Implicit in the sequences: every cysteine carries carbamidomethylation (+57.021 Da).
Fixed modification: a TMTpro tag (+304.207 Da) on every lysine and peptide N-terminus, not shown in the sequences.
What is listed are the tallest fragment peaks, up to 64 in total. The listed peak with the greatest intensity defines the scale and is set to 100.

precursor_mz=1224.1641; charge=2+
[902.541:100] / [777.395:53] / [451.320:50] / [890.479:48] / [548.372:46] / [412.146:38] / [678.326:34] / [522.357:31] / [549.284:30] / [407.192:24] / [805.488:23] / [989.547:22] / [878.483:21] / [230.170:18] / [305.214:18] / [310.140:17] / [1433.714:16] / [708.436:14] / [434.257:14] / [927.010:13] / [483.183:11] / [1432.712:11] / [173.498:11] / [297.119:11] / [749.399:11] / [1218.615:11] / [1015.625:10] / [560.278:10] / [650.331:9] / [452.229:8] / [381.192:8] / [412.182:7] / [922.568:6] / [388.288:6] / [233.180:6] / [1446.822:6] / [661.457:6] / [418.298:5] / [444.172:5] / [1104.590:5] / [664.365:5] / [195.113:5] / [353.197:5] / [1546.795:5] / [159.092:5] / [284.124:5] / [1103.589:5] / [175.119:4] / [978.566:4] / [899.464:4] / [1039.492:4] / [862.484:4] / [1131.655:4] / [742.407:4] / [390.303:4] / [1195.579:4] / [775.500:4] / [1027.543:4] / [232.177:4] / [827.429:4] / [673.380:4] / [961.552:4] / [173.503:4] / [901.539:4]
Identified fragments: y(1) +K 451.320 | y(2) +A 522.357 | y(3) +W 708.436 | y(4) +P 805.488 | y(5) +P 902.541 | y(6) +L 1015.625 | b(1) +E 434.257 | b(2) +D 549.284 | b(3) +E 678.326 | b(4) +V 777.395 | b(5) +L 890.479 | b(6) +V 989.547 | b(7) +N 1103.589 | b(8) +D 1218.615 | b(10) +VD 1432.712 | y(9)-NH3^2 664.365 | a(3) 650.331 | a(4) 749.399 | a(5) 862.484 | a(6) 961.552 | int(PP) 195.113 | int(PPW) 381.192 | int(NDVD) 444.172 | int(PPWA) 452.229 | immonium W 159.092 | cleaved tag 305.214 | b(7) iso1 1104.590 | b(10) iso1 1433.714
Candidates:
#1 EDEVLVNDVDLPPWAK | very strong
Modified residues: only the fixed ones | Chemical formula: C99[13C]14H177N21[15N]4O34 | Monoisotopic mass: 2446.3241 Da | Cleavages seen: 14 of 15 | Measured neutral mass: 2446.314 Da

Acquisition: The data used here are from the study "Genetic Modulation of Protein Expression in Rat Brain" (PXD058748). The sample was obtained from Rattus norvegicus. Experimental condition: material: whole brain. enzyme=trypsin. Instrument = Orbitrap Fusion; fragmentation = HCD.